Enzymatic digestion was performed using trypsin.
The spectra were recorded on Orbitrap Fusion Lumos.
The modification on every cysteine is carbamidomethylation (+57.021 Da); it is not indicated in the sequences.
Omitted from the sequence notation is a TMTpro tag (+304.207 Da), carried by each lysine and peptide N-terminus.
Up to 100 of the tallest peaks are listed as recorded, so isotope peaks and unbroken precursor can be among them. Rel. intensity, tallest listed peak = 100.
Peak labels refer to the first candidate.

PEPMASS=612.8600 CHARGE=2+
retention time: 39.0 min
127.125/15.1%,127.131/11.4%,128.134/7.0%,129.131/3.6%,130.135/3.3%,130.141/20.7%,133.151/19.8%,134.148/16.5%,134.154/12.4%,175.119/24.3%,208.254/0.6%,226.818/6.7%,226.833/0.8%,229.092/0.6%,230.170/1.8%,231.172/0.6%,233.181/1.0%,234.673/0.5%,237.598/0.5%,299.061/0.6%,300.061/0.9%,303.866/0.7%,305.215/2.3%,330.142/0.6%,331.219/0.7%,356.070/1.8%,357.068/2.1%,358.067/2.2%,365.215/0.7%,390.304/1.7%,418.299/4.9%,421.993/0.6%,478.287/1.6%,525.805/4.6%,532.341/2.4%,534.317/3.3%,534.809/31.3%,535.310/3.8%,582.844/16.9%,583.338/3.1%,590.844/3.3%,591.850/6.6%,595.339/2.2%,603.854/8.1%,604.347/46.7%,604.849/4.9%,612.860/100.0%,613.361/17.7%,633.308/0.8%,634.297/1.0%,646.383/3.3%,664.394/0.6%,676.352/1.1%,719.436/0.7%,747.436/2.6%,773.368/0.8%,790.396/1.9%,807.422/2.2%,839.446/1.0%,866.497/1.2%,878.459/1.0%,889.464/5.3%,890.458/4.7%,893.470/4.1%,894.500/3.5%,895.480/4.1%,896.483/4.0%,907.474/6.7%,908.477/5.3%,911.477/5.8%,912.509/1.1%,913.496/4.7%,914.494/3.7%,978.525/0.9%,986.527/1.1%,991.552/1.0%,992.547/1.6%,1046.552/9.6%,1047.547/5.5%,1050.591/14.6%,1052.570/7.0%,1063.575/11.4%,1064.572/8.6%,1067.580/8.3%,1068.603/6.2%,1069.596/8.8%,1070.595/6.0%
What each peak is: 175.119 = y_1 +R; 331.219 = y_2 +R; 478.287 = y_3 +F; 807.422 = y_6 +NNT; 418.299 = b_1 +I; 532.341 = b_2 +N; 646.383 = b_3 +N; 747.436 = b_4 +T; 894.500 = b_5 +F; 1050.591 = b_6 +R; 525.805 = b_6(2+); 676.352 = y_5-17; 790.396 = y_6-17; 390.304 = a_1; 719.436 = a_4; 603.854 = p-18(2+); 604.347 = p-17(2+); 612.860 = p(2+); 330.142 = int. NNT; 305.215 = tag ion; 127.125 = reporter; 127.131 = reporter; 128.134 = reporter; 129.131 = reporter; 130.135 = reporter; 130.141 = reporter; 133.151 = reporter; 134.148 = reporter; 134.154 = reporter; 604.849 = p-17(2+) M+1; 613.361 = p(2+) M+1
Peptide candidates:
1. INNTFRR (prob. 0.99)
PTMs: only the fixed ones
Molecular formula: C47[13C]7H90N16[15N]2O14
Theoretical neutral mass: 1223.7059 Da
Mass error: -0.4 ppm
Explained intensity: 62%
Precursor neutral mass: 1223.705 Da